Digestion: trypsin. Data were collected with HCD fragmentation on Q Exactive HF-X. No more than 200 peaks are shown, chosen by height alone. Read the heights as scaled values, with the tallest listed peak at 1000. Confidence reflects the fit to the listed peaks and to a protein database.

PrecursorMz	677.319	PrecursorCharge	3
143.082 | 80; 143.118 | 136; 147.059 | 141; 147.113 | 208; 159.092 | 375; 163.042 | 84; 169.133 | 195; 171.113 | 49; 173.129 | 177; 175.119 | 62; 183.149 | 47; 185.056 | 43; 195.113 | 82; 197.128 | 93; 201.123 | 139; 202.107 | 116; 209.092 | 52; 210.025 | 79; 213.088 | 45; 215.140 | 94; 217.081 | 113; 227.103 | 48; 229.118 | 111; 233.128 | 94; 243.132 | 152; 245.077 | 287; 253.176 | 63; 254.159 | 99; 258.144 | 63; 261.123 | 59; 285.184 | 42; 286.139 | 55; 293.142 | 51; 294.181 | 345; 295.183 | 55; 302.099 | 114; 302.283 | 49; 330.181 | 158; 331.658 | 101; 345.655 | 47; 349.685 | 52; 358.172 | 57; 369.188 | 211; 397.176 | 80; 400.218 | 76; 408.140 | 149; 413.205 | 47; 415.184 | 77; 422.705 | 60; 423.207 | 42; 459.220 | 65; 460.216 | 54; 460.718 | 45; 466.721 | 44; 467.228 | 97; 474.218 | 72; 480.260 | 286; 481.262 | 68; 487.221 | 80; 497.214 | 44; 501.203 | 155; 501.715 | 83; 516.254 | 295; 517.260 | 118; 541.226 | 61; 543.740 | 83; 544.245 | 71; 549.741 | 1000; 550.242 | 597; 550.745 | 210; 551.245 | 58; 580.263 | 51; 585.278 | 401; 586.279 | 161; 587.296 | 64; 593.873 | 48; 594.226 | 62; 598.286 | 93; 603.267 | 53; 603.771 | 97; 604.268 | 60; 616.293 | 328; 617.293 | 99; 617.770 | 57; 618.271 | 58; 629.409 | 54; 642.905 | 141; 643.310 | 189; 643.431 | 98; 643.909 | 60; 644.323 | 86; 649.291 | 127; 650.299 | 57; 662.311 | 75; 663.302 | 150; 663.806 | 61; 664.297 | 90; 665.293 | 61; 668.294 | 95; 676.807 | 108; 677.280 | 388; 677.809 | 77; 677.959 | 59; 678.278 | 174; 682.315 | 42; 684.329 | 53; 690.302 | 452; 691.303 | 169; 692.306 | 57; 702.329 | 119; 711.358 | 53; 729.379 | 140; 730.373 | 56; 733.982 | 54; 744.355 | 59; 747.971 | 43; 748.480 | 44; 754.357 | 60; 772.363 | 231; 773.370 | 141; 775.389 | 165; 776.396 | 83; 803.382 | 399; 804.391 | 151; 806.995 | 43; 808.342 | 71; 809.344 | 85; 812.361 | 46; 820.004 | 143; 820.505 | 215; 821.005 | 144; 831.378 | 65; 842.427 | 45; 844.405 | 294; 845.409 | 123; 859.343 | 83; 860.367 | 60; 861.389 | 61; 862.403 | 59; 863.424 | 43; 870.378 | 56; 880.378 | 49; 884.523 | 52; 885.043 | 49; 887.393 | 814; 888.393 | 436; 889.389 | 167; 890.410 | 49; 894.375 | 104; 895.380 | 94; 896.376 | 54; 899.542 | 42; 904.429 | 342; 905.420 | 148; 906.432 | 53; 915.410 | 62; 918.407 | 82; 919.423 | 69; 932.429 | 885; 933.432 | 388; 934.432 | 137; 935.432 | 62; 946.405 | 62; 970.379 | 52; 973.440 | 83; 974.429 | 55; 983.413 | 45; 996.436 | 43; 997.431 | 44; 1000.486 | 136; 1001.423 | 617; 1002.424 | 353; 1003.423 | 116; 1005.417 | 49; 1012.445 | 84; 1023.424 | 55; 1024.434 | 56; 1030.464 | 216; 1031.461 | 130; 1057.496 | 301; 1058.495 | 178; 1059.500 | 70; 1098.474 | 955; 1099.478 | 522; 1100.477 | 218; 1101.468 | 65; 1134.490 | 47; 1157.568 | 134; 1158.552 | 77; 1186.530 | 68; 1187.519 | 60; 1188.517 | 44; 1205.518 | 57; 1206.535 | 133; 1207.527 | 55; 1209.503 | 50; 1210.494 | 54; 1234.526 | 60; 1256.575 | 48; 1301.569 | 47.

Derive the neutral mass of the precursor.
Neutral mass: 2028.935 Da; formula: (m/z − 1.00728) × 3.

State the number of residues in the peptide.
The peptide has 17 residues.

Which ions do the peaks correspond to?
887.393 is y6, 888.393 is y6+i, 159.092 is Imm-W, 294.181 is y2, 616.293 is b6, 1057.496 is y8, 844.405 is b8, 480.260 is y3, 772.363 is y5, 1030.464 is b10, 147.113 is y1, 1058.495 is y8+i, 889.389 is y6+2i, 408.140 is DEY internal, 773.370 is y5+i, 729.379 is b7, 1000.486 is y7, 1031.461 is b10+i, 845.409 is b8+i, 302.099 is DEG internal, 617.293 is b6+i, 598.286 is b6-H2O, 973.440 is b9, 143.082 is b2, 487.221 is b9²⁺, 415.184 is LDEG internal, 400.218 is b4, 474.218 is KETD internal, 1059.500 is y8+2i, 1186.530 is y9, 481.262 is y3+i, 754.357 is y5-H2O, 860.367 is b15-NH3²⁺, 422.705 is b8²⁺, 286.139 is GLD internal, 295.183 is y2+i, 880.378 is y14²⁺, 1301.569 is y10, 497.214 is YWF internal, 423.207 is b8²⁺+i

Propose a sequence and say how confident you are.
* AAKETDLDEGLDEYWFK, firm